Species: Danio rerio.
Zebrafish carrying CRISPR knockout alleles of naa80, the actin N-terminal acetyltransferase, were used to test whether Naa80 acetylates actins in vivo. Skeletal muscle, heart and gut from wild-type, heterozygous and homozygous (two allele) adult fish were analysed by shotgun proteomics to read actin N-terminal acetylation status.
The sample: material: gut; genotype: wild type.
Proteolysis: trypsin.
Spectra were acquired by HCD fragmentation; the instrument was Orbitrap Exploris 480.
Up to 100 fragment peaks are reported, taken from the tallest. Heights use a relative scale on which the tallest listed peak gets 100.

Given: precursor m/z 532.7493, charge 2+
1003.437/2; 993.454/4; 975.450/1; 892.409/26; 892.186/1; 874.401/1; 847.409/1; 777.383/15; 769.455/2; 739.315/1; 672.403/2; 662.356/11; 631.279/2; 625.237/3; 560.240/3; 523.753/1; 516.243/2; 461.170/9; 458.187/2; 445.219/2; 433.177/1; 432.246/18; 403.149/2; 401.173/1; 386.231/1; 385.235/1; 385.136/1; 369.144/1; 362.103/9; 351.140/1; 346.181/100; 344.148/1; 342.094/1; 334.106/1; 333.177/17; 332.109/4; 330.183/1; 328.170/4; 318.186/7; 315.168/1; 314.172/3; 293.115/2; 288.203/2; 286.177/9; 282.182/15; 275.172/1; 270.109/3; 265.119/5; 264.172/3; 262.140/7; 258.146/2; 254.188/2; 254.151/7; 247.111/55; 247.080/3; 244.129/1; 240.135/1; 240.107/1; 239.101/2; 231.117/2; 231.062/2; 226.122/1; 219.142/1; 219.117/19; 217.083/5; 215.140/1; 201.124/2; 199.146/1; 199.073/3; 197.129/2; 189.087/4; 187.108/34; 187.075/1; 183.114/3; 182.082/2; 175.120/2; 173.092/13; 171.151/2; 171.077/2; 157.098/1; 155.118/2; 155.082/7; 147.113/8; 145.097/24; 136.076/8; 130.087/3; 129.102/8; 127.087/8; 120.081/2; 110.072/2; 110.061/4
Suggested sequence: ATDDMVVADK 99%
Modifications: none | Theoretical neutral mass: 1063.4856 Da | Matched intensity: 34% | Cleavages seen: 8 of 9 | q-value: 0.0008 | Observed mass: 1063.484 Da | Order not fixed by the main ion series: M5-V6
Peak labels: 129.102 y1-H2O, 130.087 y1-NH3, 145.097 a2, 147.113 y1, 155.082 b2-H2O, 173.092 b2, 244.129 y2-H2O, 262.140 y2, 270.109 b3-H2O, 315.168 y3-H2O, 330.183 internal MVV, 332.109 internal TDD, 333.177 y3, 362.103 internal DDM, 385.136 b4-H2O, 403.149 b4, 432.246 y4, 461.170 internal DDMV, 662.356 y6, 777.383 y7, 874.401 y8-H2O, 892.409 y8, 975.450 y9-H2O, 993.454 y9